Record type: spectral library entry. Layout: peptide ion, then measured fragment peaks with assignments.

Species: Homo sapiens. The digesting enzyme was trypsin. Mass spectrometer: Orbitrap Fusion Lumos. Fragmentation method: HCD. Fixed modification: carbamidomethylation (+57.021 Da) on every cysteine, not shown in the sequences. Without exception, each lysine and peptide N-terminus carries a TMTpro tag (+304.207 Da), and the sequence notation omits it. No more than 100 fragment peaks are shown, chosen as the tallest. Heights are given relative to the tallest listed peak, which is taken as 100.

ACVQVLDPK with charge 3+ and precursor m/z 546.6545
* 120.080 (2%)
* 136.075 (3%)
* 175.118 (6%)
* 182.128 (2%)
* 183.076 (2%)
* 183.112 (5%)
* 185.164 (2%)
* 200.102 (11%)
* 200.139 (5%)
* 228.134 (6%)
* 230.170 (7%)
* 232.176 (2%)
* 233.180 (2%)
* 254.149 (2%)
* 268.644 (8%)
* 272.674 (4%)
* 274.689 (17%) [y2++]
* 276.064 (2%)
* 301.114 (2%)
* 302.684 (3%)
* 304.181 (3%)
* 305.214 (15%) [intact tag]
* 312.177 (4%)
* 318.178 (8%)
* 321.209 (2%)
* 323.224 (2%)
* 326.691 (2%)
* 328.186 (2%) [int. VLD]
* 331.195 (3%)
* 362.236 (2%)
* 376.251 (8%) [b1]
* 382.208 (3%)
* 387.739 (9%)
* 388.287 (13%)
* 390.107 (2%)
* 390.303 (3%)
* 392.246 (4%)
* 393.278 (3%)
* 406.262 (3%)
* 418.298 (13%)
* 423.256 (2%)
* 431.236 (2%)
* 431.742 (2%)
* 433.253 (2%)
* 433.273 (17%)
* 434.257 (21%)
* 445.273 (7%)
* 447.325 (3%)
* 450.317 (2%)
* 451.319 (43%) [y1]
* 461.144 (3%)
* 461.304 (7%)
* 475.319 (11%)
* 505.330 (3%)
* 508.287 (2%) [a2]
* 518.361 (12%)
* 519.302 (5%)
* 519.346 (4%)
* 520.305 (9%)
* 529.272 (2%)
* 529.330 (2%)
* 531.381 (2%)
* 535.279 (2%)
* 536.282 (38%) [b2]
* 544.341 (2%)
* 548.372 (60%) [y2]
* 564.361 (2%)
* 565.362 (67%)
* 576.331 (3%)
* 604.362 (6%)
* 605.395 (2%)
* 607.355 (4%) [a3]
* 632.386 (4%)
* 633.388 (9%)
* 634.347 (2%)
* 635.350 (24%) [b3]
* 643.374 (2%)
* 647.404 (2%)
* 652.376 (2%)
* 660.380 (2%)
* 661.383 (100%)
* 663.399 (9%) [y3]
* 664.430 (25%)
* 675.399 (3%)
* 735.413 (4%) [a4]
* 746.472 (15%)
* 762.406 (3%)
* 763.408 (37%) [b4]
* 774.467 (57%)
* 792.489 (4%)
* 817.509 (2%)
* 828.488 (2%)
* 845.504 (31%)
* 862.476 (10%) [b5]
* 862.532 (2%)
* 907.442 (2%)
* 908.445 (2%)
* 945.568 (2%)
* 973.561 (13%)
* 1090.589 (3%) [b7]
How sure: very high, 99%

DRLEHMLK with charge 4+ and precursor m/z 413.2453
* 120.080 (1%)
* 157.133 (3%)
* 172.115 (3%)
* 175.119 (7%)
* 181.060 (4%)
* 199.071 (9%)
* 209.103 (2%)
* 217.136 (9%)
* 221.103 (2%)
* 222.157 (2%)
* 230.170 (7%)
* 233.180 (2%)
* 249.098 (2%)
* 273.642 (4%)
* 288.674 (7%) [b2++]
* 300.118 (2%)
* 305.214 (20%) [intact tag]
* 309.849 (15%)
* 319.180 (6%) [b5+++]
* 323.224 (4%)
* 328.113 (4%)
* 331.219 (2%)
* 338.182 (2%)
* 344.724 (1%)
* 345.216 (2%) [b3++]
* 376.251 (2%)
* 380.192 (2%) [int. LEH]
* 385.701 (3%)
* 388.287 (3%)
* 390.303 (7%)
* 395.239 (2%)
* 395.740 (26%)
* 399.235 (2%) [int. RLE]
* 400.707 (1%)
* 401.740 (2%)
* 409.218 (7%)
* 409.237 (4%)
* 409.737 (76%) [b4++]
* 417.294 (3%)
* 418.298 (24%)
* 420.241 (4%) [b1]
* 442.273 (1%)
* 450.316 (5%)
* 451.319 (72%) [y1]
* 455.756 (4%)
* 456.272 (4%)
* 461.303 (1%)
* 461.340 (1%)
* 463.768 (4%)
* 464.269 (74%)
* 469.261 (3%) [b5-H2O++]
* 469.754 (6%) [b5-NH3++]
* 474.271 (3%)
* 477.766 (5%)
* 478.267 (100%) [b5++]
* 484.732 (2%)
* 488.331 (1%)
* 489.335 (15%)
* 493.737 (4%)
* 499.788 (1%)
* 505.788 (5%)
* 508.298 (1%)
* 513.310 (2%)
* 526.286 (2%)
* 529.250 (2%)
* 529.789 (15%)
* 536.292 (2%) [int. RLEH]
* 543.787 (13%) [b6++]
* 546.277 (18%)
* 559.315 (3%) [b2-NH3]
* 563.400 (2%)
* 564.403 (31%) [y2]
* 600.329 (3%) [b7++]
* 608.840 (2%)
* 609.334 (3%)
* 657.333 (1%)
* 658.331 (1%)
* 659.360 (5%)
* 661.340 (3%)
* 662.345 (3%)
* 663.349 (3%)
* 665.373 (2%)
* 669.348 (2%)
* 670.359 (1%)
* 672.398 (2%) [b3-NH3]
* 673.381 (6%)
* 695.443 (4%) [y3]
* 766.394 (2%)
* 767.394 (3%)
* 770.397 (6%)
* 772.411 (5%)
* 788.402 (11%)
* 794.390 (3%)
* 795.388 (3%)
* 798.395 (5%)
* 800.406 (5%)
* 801.439 (6%) [b4-NH3]
* 818.466 (7%) [b4]
* 955.524 (4%) [b5]
* 986.464 (2%)
How sure: very high, 99%

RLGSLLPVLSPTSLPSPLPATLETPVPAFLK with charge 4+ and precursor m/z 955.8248
* 120.080 (5%) [immonium F]
* 136.075 (5%)
* 141.102 (17%) [int. PA-CO]
* 167.081 (7%) [int. SP-H2O]
* 169.096 (33%) [int. PA]
* 169.133 (12%) [int. PV-CO]
* 178.320 (7%)
* 178.327 (7%)
* 183.148 (11%) [int. LP-CO]
* 185.091 (8%) [int. SP]
* 187.143 (4%) [int. TL-CO]
* 197.127 (8%) [int. PV]
* 199.107 (6%) [int. PT]
* 211.143 (10%) [int. LP]
* 215.138 (5%) [int. TL]
* 230.169 (6%)
* 242.149 (4%)
* 250.118 (6%)
* 252.133 (27%) [int. PAT-H2O]
* 254.149 (6%)
* 264.133 (11%) [int. PSP-H2O]
* 268.128 (7%) [int. SPT-H2O]
* 270.144 (18%) [int. PAT]
* 282.144 (5%) [int. PSP]
* 286.139 (4%) [int. SPT]
* 298.175 (7%) [int. LSP]
* 305.213 (5%) [intact tag]
* 316.164 (16%) [int. PAF]
* 337.222 (4%)
* 344.180 (5%) [int. TLE]
* 365.217 (11%) [int. PVPA]
* 367.233 (7%)
* 379.233 (5%) [int. PLPA]
* 383.191 (8%)
* 383.228 (5%) [int. LPAT]
* 388.287 (5%)
* 395.227 (13%) [int. LPSP]
* 439.743 (4%)
* 440.283 (15%) [y5++]
* 451.319 (62%) [y1]
* 472.813 (5%) [b6++]
* 512.270 (10%) [int. PATLE]
* 521.340 (11%) [b7++]
* 548.371 (8%)
* 564.403 (35%) [y2]
* 570.873 (19%) [b8++]
* 575.353 (5%)
* 595.306 (6%)
* 613.317 (7%) [int. PATLET]
* 614.382 (6%)
* 627.415 (26%) [b9++]
* 661.926 (6%) [b10-H2O++]
* 662.427 (7%) [b10-H2O++ isotope]
* 664.363 (5%)
* 670.931 (40%) [b10++]
* 708.421 (5%)
* 711.471 (34%) [y3]
* 760.974 (7%) [b12-H2O++]
* 764.392 (8%)
* 769.981 (17%) [b12++]
* 777.447 (4%)
* 782.506 (12%) [y4]
* 791.485 (5%)
* 795.486 (6%)
* 799.999 (6%)
* 804.491 (38%) [b13-H2O++]
* 813.497 (26%) [b13++]
* 821.505 (5%)
* 856.042 (10%)
* 860.503 (9%)
* 861.034 (27%) [b14-H2O++]
* 870.039 (26%) [b14++]
* 878.559 (5%)
* 879.560 (100%) [y5]
* 916.625 (11%) [a6]
* 927.592 (5%) [b6-NH3]
* 944.619 (21%) [b6]
* 953.075 (7%) [b16-H2O++]
* 953.576 (11%) [b16-NH3++]
* 962.082 (13%) [b16++]
* 973.586 (6%)
* 978.628 (5%) [y6]
* 1033.528 (5%)
* 1047.671 (4%)
* 1053.655 (5%)
* 1067.150 (9%) [b18++]
* 1067.649 (18%) [b18++ isotope]
* 1075.680 (33%) [y7]
* 1112.746 (7%) [a8]
* 1140.741 (14%) [b8]
* 1176.725 (9%) [y8]
* 1225.829 (9%) [a9]
* 1253.824 (16%) [b9]
* 1311.649 (10%)
* 1312.652 (14%)
* 1312.860 (10%) [a10]
* 1340.855 (26%) [b10]
* 1625.994 (4%) [b13]
* 1711.076 (21%) [a14]
* 1739.070 (24%) [b14]
How sure: very high, 99%

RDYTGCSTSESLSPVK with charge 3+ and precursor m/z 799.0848
* 157.097 (7%) [int. SP-CO]
* 169.133 (22%) [int. PV-CO]
* 173.128 (7%) [int. SL-CO]
* 178.320 (6%)
* 178.326 (7%)
* 185.091 (8%) [int. SP]
* 189.087 (3%) [int. ST]
* 197.128 (3%) [int. PV]
* 201.123 (7%) [int. SL]
* 217.081 (4%) [int. SE]
* 222.156 (4%)
* 230.170 (14%)
* 232.176 (3%)
* 233.179 (6%)
* 288.675 (6%) [b2++]
* 290.184 (7%)
* 305.214 (10%) [intact tag]
* 324.224 (16%) [y3++]
* 343.234 (4%)
* 388.288 (7%)
* 449.240 (3%) [b5++]
* 451.320 (100%) [y1]
* 461.317 (4%) [b1]
* 479.326 (3%)
* 504.359 (4%)
* 515.258 (8%)
* 529.755 (3%)
* 550.389 (35%) [y2]
* 558.776 (12%)
* 559.316 (6%) [b2-NH3]
* 560.374 (7%)
* 572.772 (11%) [b7++]
* 576.343 (18%) [b2]
* 601.283 (6%)
* 609.298 (12%)
* 614.289 (6%) [b8-H2O++]
* 623.296 (13%) [b8++]
* 646.436 (3%)
* 647.440 (91%) [y3]
* 648.799 (3%)
* 652.815 (7%)
* 657.805 (11%) [b9-H2O++]
* 666.811 (21%) [b9++]
* 717.336 (20%)
* 717.838 (21%)
* 722.327 (11%) [b10-H2O++]
* 722.377 (6%) [b3-NH3]
* 722.830 (11%) [b10-H2O++ isotope]
* 731.333 (59%) [b10++]
* 734.472 (39%) [y4]
* 739.404 (4%) [b3]
* 760.850 (13%)
* 765.843 (41%) [b11-H2O++]
* 767.388 (7%)
* 774.848 (47%) [b11++]
* 808.387 (3%)
* 817.394 (6%)
* 822.382 (5%) [b12-H2O++]
* 822.440 (3%) [b4-H2O]
* 823.423 (6%) [b4-NH3]
* 831.391 (5%) [b12++]
* 847.555 (4%) [y5]
* 865.903 (6%) [b13-H2O++]
* 874.909 (4%) [b13++]
* 880.450 (5%) [b5-NH3]
* 934.586 (7%) [y6]
* 1040.479 (3%) [b6-NH3]
* 1057.502 (4%) [b6]
* 1116.540 (7%) [a7]
* 1117.551 (9%) [a7 isotope]
* 1127.511 (4%) [b7-NH3]
* 1144.535 (5%) [b7]
* 1217.586 (6%)
* 1300.522 (5%)
* 1301.521 (7%)
* 1304.522 (4%)
* 1304.620 (6%) [a9]
* 1332.618 (4%) [b9]
* 1369.547 (4%)
* 1370.545 (5%)
* 1387.553 (4%)
* 1433.662 (13%) [a10]
* 1461.657 (15%) [b10]
* 1472.646 (3%)
* 1473.645 (7%)
* 1500.635 (3%)
* 1520.693 (13%) [a11]
* 1530.679 (9%) [b11-H2O]
* 1543.664 (4%)
* 1548.691 (11%) [b11]
* 1570.661 (5%)
* 1633.776 (14%)
* 1634.783 (17%)
* 1660.782 (3%)
* 1703.798 (4%)
* 1705.813 (4%)
* 1718.778 (3%)
* 1720.806 (16%) [a13]
* 1748.806 (4%) [b13]
* 1917.933 (7%)
How sure: very high, 99%